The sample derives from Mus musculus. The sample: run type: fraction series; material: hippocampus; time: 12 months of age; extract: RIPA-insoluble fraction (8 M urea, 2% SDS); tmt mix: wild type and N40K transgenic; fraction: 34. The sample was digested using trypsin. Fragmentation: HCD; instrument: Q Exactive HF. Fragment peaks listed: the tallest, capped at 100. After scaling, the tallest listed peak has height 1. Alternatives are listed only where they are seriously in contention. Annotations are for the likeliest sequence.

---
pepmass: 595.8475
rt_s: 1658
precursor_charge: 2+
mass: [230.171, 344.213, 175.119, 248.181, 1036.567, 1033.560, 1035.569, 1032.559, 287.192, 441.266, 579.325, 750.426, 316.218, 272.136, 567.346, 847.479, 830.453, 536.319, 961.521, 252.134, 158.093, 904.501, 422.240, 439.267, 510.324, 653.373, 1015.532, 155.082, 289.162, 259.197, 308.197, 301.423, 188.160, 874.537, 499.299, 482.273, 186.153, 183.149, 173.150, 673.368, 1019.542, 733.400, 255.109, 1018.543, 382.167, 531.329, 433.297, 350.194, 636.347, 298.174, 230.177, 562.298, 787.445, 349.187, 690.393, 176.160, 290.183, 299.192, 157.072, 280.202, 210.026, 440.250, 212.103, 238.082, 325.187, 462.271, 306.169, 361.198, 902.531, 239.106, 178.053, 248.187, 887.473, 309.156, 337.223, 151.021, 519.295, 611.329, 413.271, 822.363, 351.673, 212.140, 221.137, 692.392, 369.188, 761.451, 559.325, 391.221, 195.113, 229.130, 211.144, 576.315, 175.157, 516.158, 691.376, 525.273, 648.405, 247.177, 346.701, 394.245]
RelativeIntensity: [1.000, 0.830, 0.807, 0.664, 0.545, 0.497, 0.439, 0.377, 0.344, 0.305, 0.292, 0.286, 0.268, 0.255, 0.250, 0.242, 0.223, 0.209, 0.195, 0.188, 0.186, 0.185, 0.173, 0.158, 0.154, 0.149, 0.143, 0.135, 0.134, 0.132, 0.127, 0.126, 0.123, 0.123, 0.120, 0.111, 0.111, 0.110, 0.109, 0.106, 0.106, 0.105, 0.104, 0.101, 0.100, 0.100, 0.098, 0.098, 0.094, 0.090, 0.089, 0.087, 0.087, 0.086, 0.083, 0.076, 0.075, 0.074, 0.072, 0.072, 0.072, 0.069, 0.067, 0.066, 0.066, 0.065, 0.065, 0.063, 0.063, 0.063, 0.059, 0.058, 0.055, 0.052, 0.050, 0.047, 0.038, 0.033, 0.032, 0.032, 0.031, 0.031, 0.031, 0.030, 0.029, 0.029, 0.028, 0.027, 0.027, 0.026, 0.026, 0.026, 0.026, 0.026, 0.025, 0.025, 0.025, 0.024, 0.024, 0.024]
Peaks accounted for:
y1-NH3	158.09
y1	175.12
tag ion	230.17
int. GPP	252.13
a1	259.20
y2-NH3	272.14
b1	287.19
y2	289.16
int. PPI	308.20
int. GPPG	309.16
a2	316.22
int. PIN	325.19
b2	344.21
int. PPGP	349.19
a3	413.27
int. PPIN	422.24
b3	441.27
int. PGPPI	462.27
y4-NH3	482.27
y4	499.30
int. PPGPPI	559.33
int. PGPPIN	576.32
y5-NH3	579.33
y6-NH3	636.35
y6	653.37
b6	692.39
y7-NH3	733.40
y7	750.43
y8-NH3	830.45
y8	847.48
a8	874.54
y9-NH3	887.47
b8	902.53
y9	904.50
Top candidate: (+229.16)-GGPPGPPINR, probability 99%
Formula: C50[13C]4H88N15[15N]O14 | Precursor error: +2.9 ppm | Intensity explained: 50% | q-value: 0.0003